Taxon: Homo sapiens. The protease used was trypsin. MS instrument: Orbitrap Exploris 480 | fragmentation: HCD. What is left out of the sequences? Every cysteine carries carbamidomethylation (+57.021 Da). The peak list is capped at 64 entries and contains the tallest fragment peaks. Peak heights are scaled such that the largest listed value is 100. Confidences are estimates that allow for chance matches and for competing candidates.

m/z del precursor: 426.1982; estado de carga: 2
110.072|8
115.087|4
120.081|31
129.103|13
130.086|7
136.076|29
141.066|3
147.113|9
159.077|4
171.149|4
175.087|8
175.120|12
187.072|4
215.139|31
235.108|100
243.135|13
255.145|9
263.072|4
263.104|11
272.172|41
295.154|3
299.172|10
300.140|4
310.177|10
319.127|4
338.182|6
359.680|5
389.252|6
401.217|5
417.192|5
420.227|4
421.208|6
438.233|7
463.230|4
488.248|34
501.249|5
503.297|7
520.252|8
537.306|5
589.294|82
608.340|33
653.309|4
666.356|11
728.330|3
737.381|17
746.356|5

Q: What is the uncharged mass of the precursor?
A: Neutral mass: 850.382 Da; formula: (m/z − 1.00728) × 2.

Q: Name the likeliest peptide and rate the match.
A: DFTSEPR (very strong)

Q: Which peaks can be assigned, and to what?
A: y_1 at 175.120, y_2 at 272.172, y_3 at 401.217, y_4 at 488.248, y_5 at 589.294, y_5^2 at 295.154, b_2 at 263.104, y_2-NH3 at 255.145, y_6-H2O^2 at 359.680, a_2 at 235.108, parent-H2O^2 at 417.192, imm F at 120.081

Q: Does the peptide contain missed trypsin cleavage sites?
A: None were missed.

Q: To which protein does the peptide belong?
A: Eukaryotic translation initiation factor 2 subunit 3B (EIF2S3B, Q2VIR3), residues 249 to 255; number of other genes with the same peptide: 1.